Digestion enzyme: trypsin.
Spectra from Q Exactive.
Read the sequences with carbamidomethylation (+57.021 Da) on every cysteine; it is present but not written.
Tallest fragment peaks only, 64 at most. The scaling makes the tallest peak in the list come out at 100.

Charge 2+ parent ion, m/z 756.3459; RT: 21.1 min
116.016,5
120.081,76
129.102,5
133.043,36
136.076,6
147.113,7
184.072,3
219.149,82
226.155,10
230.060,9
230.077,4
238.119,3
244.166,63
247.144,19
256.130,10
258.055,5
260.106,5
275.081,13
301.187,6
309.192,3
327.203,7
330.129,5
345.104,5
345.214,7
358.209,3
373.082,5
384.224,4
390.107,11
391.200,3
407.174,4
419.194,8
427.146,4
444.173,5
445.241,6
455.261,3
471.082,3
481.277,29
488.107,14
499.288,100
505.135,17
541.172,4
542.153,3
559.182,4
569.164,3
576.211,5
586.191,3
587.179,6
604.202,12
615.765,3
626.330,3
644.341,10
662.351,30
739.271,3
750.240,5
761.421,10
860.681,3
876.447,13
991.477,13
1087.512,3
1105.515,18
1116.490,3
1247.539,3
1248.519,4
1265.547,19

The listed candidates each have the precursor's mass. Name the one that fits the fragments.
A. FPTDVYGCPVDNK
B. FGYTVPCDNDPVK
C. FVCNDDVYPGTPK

Choice C, FVCNDDVYPGTPK. Counting the matched b and y ions gives 1 for A, 1 for B and 12 for C.

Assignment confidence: 0.99
Annotated peaks: immonium F (120.081); y1-H2O (129.102); immonium C(cam) (133.043); immonium Y (136.076); y1 (147.113); a2 (219.149); y2-H2O (226.155); internal ND (230.077); internal PGT-H2O (238.119); y2 (244.166); b2 (247.144); internal PGT (256.130); internal VC (260.106); internal CN (275.081); y3-H2O (327.203); internal DDV (330.129); internal NDD (345.104); y3 (345.214); y4-H2O (384.224); internal CND (390.107); b3 (407.174); internal YPGT (419.194); internal NDDV (444.173); y5-H2O (481.277); y5 (499.288); internal CNDD (505.135); y6-H2O (644.341); y6 (662.351); y7 (761.421); y8 (876.447); y9 (991.477); y10-H2O (1087.512); y10 (1105.515); y11-H2O (1247.539); y11-NH3 (1248.519); y11 (1265.547)